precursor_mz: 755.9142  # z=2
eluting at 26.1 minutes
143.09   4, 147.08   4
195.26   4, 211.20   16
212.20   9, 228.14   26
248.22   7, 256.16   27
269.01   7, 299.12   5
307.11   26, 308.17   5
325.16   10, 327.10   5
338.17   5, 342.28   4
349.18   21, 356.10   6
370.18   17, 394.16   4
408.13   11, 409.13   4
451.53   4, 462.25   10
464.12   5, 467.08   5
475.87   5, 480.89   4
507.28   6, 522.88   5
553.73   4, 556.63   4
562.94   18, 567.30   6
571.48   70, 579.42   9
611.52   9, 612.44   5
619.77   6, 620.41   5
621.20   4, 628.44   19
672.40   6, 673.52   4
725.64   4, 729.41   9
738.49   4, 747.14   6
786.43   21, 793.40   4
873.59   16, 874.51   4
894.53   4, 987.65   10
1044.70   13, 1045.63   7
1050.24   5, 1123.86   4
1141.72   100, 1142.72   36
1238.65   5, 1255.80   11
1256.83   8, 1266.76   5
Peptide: AAINPGNSGGPLLTTK
Confidence in the match: 0.99
Alternative assignments: none in contention
Modified residues: none | Precursor error: -0.8 ppm | Explained intensity: 66% | Protein match: Peptidase S1 and S6 chymotrypsin/Hap (Ccel_1719, B8I2S7) | Protein positions: 225-240 | Species: Ruminiclostridium cellulolyticum | Measured neutral mass: 1509.814 Da | Specificity: one end was not made by the enzyme
Fragment ions:
147.08	y1+
248.22	y2+
349.18	y3+
462.25	y4+
672.40	y6+
729.41	y7+
786.43	y8+
873.59	y9+
987.65	y10+
1044.70	y11+
522.88	y11++
1141.72	y12+
571.48	y12++
1255.80	y13+
628.44	y13++
143.09	b2+
256.16	b3+
370.18	b4+
1238.65	y13-NH3+
507.28	b6-NH3+
620.41	b7-H2O+
228.14	a3+
342.28	a4+
874.51	y9+ 13C
1045.63	y11+ 13C
1142.72	y12+ 13C
1256.83	y13+ 13C

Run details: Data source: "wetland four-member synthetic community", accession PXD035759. Sample conditions: organism: Ruminiclostridium cellulolyticum + Desulfovibrio vulgaris + Methanospirillum hungatei + Methanosaeta concilii; strain: H10 + Hildenborough + JF-1 + GP6; material: cells (quad-culture cell pellet); medium: modified VM medium with 10 g/L cellulose. Protein cleavage by trypsin. Which instrument and fragmentation? LTQ Orbitrap Elite and HCD. The fragment scans are low resolution (about ±0.5 m/z).